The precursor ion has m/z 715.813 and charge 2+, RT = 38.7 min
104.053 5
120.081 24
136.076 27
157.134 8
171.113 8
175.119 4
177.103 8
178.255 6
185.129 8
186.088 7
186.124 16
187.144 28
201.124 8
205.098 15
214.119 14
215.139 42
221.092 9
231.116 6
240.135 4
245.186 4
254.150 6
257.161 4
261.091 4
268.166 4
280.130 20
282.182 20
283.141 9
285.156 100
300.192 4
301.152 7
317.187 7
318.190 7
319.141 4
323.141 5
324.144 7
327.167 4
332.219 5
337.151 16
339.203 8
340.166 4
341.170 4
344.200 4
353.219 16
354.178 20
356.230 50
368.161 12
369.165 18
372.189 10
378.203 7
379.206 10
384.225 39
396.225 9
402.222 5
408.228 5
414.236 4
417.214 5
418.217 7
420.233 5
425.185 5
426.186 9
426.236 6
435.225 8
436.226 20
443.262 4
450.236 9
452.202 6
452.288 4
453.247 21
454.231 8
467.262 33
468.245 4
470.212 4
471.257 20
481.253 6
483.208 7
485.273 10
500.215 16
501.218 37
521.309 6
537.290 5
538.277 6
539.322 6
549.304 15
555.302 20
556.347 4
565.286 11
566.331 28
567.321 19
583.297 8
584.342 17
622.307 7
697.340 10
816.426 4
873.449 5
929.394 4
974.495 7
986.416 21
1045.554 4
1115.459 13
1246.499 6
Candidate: ALMEGGEN[Ammonia-loss]GPWMR (confidence 0.35)
Neutral mass: 1429.611 Da
Peak assignments: 104.053 = Imm-M; 157.134 = a2; 175.119 = y1; 185.129 = b2; 929.394 = y8; 986.416 = y9; 1115.459 = y10; 1246.499 = y11

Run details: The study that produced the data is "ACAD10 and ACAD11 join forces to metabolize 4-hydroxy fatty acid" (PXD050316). Sample: Homo sapiens. Conditions of this sample: material: cell lysate affinity pull-down; extract: anti-HA pull-down. The enzyme used for digestion was trypsin. Acquisition: HCD on Orbitrap Fusion Lumos.